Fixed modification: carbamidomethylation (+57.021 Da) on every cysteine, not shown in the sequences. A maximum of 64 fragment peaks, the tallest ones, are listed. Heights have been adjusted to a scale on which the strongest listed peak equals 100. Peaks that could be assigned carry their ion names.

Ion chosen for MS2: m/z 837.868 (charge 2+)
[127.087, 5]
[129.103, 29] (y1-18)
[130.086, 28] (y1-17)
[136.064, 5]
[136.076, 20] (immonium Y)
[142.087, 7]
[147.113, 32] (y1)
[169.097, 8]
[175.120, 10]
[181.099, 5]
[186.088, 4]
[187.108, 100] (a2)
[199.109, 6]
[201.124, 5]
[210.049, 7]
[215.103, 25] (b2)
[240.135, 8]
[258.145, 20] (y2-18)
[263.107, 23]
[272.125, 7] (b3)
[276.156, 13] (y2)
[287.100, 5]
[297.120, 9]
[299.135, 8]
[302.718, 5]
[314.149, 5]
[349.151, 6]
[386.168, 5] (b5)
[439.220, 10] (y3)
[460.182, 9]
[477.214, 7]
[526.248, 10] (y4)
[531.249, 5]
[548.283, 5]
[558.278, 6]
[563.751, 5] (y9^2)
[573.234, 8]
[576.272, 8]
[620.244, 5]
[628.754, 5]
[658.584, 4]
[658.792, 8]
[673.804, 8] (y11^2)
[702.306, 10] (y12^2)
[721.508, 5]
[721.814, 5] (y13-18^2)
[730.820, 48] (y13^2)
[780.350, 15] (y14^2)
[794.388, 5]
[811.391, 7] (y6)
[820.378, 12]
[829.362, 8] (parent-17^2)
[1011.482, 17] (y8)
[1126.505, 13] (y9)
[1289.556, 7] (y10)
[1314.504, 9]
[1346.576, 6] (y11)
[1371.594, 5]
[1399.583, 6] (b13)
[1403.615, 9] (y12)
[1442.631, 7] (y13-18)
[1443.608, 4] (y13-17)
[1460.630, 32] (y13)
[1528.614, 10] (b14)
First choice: DVGGGYDAERESYEK, 99%
Modified residues: none | Bonds covered: 12 of 14 | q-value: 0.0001 | Taxon: Caenorhabditis elegans | Neutral mass: 1673.721 Da | Order taken from the database: A8-E9, R10-E11

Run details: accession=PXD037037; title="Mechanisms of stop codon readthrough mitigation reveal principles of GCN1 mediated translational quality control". Species listed for the study: Caenorhabditis elegans and Homo sapiens. The proteins were cleaved with trypsin. Mass spectrometer Q Exactive HF, fragmentation HCD.